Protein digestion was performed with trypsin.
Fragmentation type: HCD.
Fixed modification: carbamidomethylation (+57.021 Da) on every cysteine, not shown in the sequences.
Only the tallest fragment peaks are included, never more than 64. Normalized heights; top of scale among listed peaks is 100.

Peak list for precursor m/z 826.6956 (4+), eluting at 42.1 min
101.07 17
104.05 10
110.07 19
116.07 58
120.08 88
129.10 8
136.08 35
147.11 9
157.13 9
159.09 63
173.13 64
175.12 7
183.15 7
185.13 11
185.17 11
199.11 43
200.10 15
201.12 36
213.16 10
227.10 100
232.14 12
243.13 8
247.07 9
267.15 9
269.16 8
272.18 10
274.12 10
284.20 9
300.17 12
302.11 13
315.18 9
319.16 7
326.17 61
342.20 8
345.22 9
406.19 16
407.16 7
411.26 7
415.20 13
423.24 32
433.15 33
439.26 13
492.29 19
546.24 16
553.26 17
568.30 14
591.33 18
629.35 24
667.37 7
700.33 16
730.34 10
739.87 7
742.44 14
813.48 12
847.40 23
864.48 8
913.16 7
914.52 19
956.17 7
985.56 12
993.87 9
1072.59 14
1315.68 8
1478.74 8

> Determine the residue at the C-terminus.
Residue: arginine (R).

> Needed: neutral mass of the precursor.
Result 3302.753 Da; calc: (m/z − 1.00728) × 4.

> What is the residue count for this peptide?
Its length is 29 residues.

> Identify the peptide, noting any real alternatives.
PEVLEVTLNRPFLFAVYDQSATALHFLGR (confidence 0.99)

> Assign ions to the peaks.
[(101.07, "Q immonium"), (110.07, "H immonium"), (120.08, "F immonium"), (136.08, "Y immonium"), (157.13, "int(AL-CO)"), (173.13, "int(VT-CO)"), (175.12, "y1"), (185.13, "int(AL)"), (185.17, "int(VL-CO)"), (199.11, "a2"), (201.12, "int(VT)"), (213.16, "int(VL)"), (227.10, "b2"), (232.14, "y2"), (243.13, "int(LE)"), (315.18, "y5++"), (326.17, "b3"), (342.20, "int(EVL)"), (345.22, "y3"), (407.16, "int(YDQ)"), (411.26, "a4"), (423.24, "int(TALH)"), (439.26, "b4"), (492.29, "y4"), (568.30, "b5"), (629.35, "y5"), (667.37, "b6"), (739.87, "y13++"), (742.44, "y6"), (813.48, "y7"), (914.52, "y8"), (985.56, "y9"), (1072.59, "y10"), (1315.68, "y12"), (1478.74, "y13")]

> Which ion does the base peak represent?
That peak, m/z 227.10, is b2: the first 2 residues (PE), charge 1+.

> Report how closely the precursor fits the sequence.
Computed m/z 826.6936, giving +2.5 ppm error.